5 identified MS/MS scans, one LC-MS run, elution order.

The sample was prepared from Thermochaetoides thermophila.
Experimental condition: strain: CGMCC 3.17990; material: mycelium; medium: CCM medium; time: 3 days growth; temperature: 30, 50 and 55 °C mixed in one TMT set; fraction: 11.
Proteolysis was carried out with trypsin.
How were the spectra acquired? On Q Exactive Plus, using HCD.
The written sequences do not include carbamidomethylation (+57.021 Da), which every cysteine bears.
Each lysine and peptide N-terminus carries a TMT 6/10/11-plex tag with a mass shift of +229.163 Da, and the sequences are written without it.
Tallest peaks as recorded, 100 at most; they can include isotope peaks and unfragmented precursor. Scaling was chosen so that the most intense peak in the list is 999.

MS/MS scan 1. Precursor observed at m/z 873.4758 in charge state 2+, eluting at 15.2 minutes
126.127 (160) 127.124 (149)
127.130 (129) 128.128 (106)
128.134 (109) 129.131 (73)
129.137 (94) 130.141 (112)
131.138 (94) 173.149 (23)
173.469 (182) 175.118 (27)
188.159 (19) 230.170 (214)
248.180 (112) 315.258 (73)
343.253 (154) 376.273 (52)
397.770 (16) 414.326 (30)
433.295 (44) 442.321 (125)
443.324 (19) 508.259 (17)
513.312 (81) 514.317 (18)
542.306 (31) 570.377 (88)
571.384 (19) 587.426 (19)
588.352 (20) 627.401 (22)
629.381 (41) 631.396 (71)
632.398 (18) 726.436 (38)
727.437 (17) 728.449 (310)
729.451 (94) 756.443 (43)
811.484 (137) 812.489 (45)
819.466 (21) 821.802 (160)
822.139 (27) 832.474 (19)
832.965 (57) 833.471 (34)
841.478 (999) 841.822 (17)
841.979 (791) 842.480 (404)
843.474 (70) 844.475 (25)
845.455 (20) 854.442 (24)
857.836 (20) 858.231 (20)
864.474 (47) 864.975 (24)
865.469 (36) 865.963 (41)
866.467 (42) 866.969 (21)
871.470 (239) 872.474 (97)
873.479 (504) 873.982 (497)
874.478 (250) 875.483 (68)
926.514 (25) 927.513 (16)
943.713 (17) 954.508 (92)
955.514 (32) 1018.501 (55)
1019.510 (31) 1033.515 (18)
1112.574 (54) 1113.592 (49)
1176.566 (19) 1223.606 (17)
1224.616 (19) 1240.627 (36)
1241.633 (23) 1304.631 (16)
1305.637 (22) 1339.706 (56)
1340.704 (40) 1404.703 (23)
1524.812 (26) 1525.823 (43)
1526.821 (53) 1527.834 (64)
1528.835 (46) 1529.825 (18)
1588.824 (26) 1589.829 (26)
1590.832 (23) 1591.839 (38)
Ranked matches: {"IVQGEDM(+15.99)PPTGK": "99%"}
Modifications: oxidation on M7; Intensity explained: 81%; Protein match: ATP-dependent RNA helicase DED1 (CTHT_0065070, G0SG53); Location: 361-372
Annotated peaks:
reporter ion 126.127
reporter ion 127.124
reporter ion 127.130
reporter ion 128.128
reporter ion 128.134
reporter ion 129.131
reporter ion 129.137
reporter ion 130.141
reporter ion 131.138
tag ion 230.170
a1 315.258
b1 343.253
y1 376.273
a2 414.326
y2 433.295
b2 442.321
b2 isotope 443.324
b3 570.377
b3 isotope 571.384
b4 627.401
y4 631.396
y4 isotope 632.398
y5 728.449
y5 isotope 729.451
b5 756.443
y6-CH4SO 811.484
y6-CH4SO isotope 812.489
parent-CH4SO^2 841.478
parent-CH4SO^2 isotope 841.979
parent-CH4SO^2 2nd isotope 842.480
a6 843.474
a6 isotope 844.475
b6-NH3 854.442
parent-H2O^2 864.474
parent-H2O^2 isotope 864.975
parent-H2O^2 2nd isotope 865.469
parent-H2O^2 3rd isotope 865.963
b6 871.470
b6 isotope 872.474
parent^2 873.479
parent^2 isotope 873.982
parent^2 2nd isotope 874.478
y7-CH4SO 926.514
y7-CH4SO isotope 927.513
b7-CH4SO 954.508
b7-CH4SO isotope 955.514
b7 1018.501
b7 isotope 1019.510
y9-CH4SO 1112.574
y9 1176.566
y10-CH4SO 1240.627
y10-CH4SO isotope 1241.633
y10 1304.631
y10 isotope 1305.637
y11-CH4SO 1339.706
y11-CH4SO isotope 1340.704

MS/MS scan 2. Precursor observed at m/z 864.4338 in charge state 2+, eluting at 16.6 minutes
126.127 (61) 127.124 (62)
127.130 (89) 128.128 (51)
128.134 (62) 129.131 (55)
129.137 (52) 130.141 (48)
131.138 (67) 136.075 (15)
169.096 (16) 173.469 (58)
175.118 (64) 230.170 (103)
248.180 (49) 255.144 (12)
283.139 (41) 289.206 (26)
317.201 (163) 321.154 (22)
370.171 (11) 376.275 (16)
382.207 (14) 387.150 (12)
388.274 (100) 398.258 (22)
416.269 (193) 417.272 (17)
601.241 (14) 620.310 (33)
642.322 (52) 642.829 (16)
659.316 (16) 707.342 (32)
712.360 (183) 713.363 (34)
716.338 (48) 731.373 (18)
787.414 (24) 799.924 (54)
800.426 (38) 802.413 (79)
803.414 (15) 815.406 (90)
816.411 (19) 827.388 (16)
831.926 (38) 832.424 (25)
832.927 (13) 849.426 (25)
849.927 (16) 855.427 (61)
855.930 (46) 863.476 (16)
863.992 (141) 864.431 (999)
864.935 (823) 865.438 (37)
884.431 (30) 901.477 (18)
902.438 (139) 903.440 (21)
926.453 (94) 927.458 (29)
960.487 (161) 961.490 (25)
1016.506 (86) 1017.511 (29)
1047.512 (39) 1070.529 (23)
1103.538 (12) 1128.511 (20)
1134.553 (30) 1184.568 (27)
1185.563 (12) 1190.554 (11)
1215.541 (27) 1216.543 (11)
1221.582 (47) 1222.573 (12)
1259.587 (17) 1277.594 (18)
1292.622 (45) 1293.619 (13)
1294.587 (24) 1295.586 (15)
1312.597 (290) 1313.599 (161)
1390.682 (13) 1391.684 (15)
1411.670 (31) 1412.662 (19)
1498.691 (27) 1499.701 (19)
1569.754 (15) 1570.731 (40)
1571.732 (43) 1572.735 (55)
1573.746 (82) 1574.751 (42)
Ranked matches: {"SVPSSDVDSSSLYR": "99%"}
Modifications: only the fixed ones; Intensity explained: 70%; Protein match: Protein-lysine N-methyltransferase EFM4 (EFM4, G0S6J0); Location: 388-401
Annotated peaks:
reporter ion 126.127
reporter ion 127.124
reporter ion 127.130
reporter ion 128.128
reporter ion 128.134
reporter ion 129.131
reporter ion 129.137
reporter ion 130.141
reporter ion 131.138
Y immonium 136.075
y1 175.118
tag ion 230.170
a1 289.206
b1 317.201
y2-NH3 321.154
internal PSSD 387.150
a2 388.274
b2-H2O 398.258
b2 416.269
b2 isotope 417.272
internal PSSDVD 601.241
y6 712.360
y6 isotope 713.363
b6 802.413
b6 isotope 803.414
y7 827.388
parent-H2O^2 855.427
parent-H2O^2 isotope 855.930
parent^2 864.431
parent^2 isotope 864.935
parent^2 2nd isotope 865.438
b7 901.477
y8 926.453
y8 isotope 927.458
b8 1016.506
b8 isotope 1017.511
b9 1103.538
y10 1128.511
y11 1215.541
y11 isotope 1216.543
b11-H2O 1259.587
b11 1277.594
y12-H2O 1294.587
y12-H2O isotope 1295.586
y12 1312.597
y12 isotope 1313.599
b12 1390.682
b12 isotope 1391.684
y13 1411.670
y13 isotope 1412.662

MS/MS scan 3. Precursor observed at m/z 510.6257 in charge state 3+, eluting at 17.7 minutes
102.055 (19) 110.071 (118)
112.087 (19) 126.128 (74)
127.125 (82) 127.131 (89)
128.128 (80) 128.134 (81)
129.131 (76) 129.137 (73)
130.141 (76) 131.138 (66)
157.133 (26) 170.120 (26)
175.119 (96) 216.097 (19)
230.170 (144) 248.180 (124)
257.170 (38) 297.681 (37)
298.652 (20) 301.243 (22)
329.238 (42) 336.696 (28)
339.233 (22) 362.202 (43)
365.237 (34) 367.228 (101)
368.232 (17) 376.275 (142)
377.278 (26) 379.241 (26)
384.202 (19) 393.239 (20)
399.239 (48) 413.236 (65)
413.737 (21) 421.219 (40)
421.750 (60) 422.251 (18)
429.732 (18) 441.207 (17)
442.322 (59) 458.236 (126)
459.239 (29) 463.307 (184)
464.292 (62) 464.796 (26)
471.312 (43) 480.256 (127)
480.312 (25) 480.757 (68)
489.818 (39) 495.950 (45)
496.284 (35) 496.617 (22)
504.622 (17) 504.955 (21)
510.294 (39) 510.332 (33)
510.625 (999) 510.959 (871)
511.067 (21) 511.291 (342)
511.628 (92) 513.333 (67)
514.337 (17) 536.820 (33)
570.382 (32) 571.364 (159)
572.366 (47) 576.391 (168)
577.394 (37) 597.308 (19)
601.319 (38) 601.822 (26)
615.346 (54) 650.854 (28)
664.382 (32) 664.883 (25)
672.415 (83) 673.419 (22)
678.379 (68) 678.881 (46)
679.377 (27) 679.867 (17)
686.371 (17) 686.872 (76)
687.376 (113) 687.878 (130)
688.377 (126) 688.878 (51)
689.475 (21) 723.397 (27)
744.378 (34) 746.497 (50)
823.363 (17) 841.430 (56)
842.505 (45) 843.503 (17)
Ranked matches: {"VIETPFRPGER": "99%"}
Modifications: only the fixed ones; Intensity explained: 61%; Protein match: Putative universal stress protein (CTHT_0026910, G0S6U5); Location: 88-98
Annotated peaks:
E immonium 102.055
R-NH3 immonium 112.087
reporter ion 126.128
reporter ion 127.125
reporter ion 127.131
reporter ion 128.128
reporter ion 128.134
reporter ion 129.131
reporter ion 129.137
reporter ion 130.141
reporter ion 131.138
y1 175.119
tag ion 230.170
a1 301.243
b1 329.238
y7-NH3^2 421.219
y7^2 429.732
y4-NH3 441.207
b2 442.322
y4 458.236
y4 isotope 459.239
y8^2 480.256
y8^2 isotope 480.757
parent-H2O^3 504.622
parent-NH3^3 504.955
parent^3 510.625
parent^3 isotope 510.959
parent^3 2nd isotope 511.291
parent^3 3rd isotope 511.628
b7^2 536.820
b3 571.364
b3 isotope 572.366
y5-NH3 597.308
y10^2 601.319
y10^2 isotope 601.822
b4 672.415
b4 isotope 673.419
b10^2 678.379
b10^2 isotope 678.881
b10^2 2nd isotope 679.377
y6-NH3 744.378
y7-NH3 841.430

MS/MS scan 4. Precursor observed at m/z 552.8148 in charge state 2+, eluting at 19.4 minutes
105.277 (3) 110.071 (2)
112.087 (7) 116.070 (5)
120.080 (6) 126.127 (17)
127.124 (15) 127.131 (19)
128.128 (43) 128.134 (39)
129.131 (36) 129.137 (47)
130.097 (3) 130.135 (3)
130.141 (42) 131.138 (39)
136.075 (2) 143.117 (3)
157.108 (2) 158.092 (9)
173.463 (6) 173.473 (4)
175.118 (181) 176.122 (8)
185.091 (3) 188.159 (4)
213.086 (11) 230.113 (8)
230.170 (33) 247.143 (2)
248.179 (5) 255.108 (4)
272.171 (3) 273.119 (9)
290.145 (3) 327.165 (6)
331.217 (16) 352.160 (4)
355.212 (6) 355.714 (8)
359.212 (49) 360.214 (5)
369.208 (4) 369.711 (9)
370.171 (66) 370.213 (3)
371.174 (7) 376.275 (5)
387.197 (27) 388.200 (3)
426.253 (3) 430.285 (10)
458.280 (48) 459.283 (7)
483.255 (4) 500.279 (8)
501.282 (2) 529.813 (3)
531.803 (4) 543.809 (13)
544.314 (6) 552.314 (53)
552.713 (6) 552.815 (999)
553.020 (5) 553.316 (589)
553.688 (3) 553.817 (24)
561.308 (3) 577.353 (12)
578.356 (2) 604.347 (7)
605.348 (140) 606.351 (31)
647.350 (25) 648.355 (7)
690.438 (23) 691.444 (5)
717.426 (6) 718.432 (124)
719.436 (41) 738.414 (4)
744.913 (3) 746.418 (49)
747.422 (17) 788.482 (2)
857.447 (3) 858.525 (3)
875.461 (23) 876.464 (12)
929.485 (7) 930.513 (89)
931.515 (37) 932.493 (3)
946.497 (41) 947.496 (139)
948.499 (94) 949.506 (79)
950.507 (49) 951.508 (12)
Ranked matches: {"EVFIPDR": "99%"}
Modifications: only the fixed ones; Intensity explained: 82%; Protein match: Glutaminase-like protein (CTHT_0062180, G0SE26); Location: 676-682
Annotated peaks:
R-NH3 immonium 112.087
F immonium 120.080
reporter ion 126.127
reporter ion 127.124
reporter ion 127.131
reporter ion 128.128
reporter ion 128.134
reporter ion 129.131
reporter ion 129.137
reporter ion 130.135
reporter ion 130.141
reporter ion 131.138
y1-H2O 157.108
y1-NH3 158.092
y1 175.118
y1 isotope 176.122
internal PD-CO 185.091
internal PD 213.086
tag ion 230.170
internal VF 247.143
y2-NH3 273.119
y2 290.145
a1 331.217
b1 359.212
b1 isotope 360.214
y3-NH3 370.171
y3-NH3 isotope 371.174
y3 387.197
y3 isotope 388.200
a2 430.285
b2 458.280
b2 isotope 459.283
y4-NH3 483.255
y4 500.279
y4 isotope 501.282
parent-H2O^2 543.809
parent-H2O^2 isotope 544.314
parent^2 552.815
parent^2 isotope 553.316
parent^2 2nd isotope 553.817
a3 577.353
a3 isotope 578.356
b3 605.348
b3 isotope 606.351
y5 647.350
y5 isotope 648.355
a4 690.438
a4 isotope 691.444
b4 718.432
b4 isotope 719.436
y6 746.418
y6 isotope 747.422
b6 930.513
b6 isotope 931.515

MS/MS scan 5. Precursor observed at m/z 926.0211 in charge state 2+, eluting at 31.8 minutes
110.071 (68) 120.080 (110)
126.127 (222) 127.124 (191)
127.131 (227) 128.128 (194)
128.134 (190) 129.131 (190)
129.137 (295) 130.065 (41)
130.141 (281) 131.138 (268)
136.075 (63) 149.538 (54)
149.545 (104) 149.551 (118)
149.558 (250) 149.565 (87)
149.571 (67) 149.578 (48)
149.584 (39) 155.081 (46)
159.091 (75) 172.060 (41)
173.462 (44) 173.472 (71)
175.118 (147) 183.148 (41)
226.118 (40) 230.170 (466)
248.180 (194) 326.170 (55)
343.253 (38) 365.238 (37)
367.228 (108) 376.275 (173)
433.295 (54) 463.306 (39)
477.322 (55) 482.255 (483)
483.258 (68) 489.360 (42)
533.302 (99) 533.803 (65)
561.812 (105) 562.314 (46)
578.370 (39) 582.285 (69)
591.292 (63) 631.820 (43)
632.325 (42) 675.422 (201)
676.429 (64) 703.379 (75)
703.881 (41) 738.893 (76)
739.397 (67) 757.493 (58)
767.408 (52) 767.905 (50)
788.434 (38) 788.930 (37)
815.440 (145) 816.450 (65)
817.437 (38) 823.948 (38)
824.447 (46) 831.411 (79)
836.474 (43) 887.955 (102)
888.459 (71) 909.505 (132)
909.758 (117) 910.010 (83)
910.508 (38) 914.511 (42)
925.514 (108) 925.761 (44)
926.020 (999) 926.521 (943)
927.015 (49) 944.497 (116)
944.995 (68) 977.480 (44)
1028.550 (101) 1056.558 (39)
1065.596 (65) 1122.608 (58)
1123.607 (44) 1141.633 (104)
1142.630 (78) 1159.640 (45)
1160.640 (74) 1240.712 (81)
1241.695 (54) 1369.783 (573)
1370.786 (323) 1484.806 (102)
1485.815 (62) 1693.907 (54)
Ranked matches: {"HDPLCIESVLVAIR": "90%"}
Modifications: only the fixed ones; Intensity explained: 58%; Protein match: Ubiquitin conjugating enzyme-like protein (CTHT_0041730, G0SAC0); Location: 119-132
Annotated peaks:
H immonium 110.071
reporter ion 126.127
reporter ion 127.124
reporter ion 127.131
reporter ion 128.128
reporter ion 128.134
reporter ion 129.131
reporter ion 129.137
reporter ion 130.141
reporter ion 131.138
y1 175.118
tag ion 230.170
internal DPL 326.170
b1 367.228
b2 482.255
b2 isotope 483.258
b8-H2O^2 582.285
b8^2 591.292
b9-H2O^2 631.820
b9-H2O^2 isotope 632.325
y7 757.493
parent^2 926.020
parent^2 isotope 926.521
parent^2 2nd isotope 927.015
y10-H2O 1141.633
y10-H2O isotope 1142.630
y10 1159.640
y12 1369.783
y12 isotope 1370.786
y13 1484.806
y13 isotope 1485.815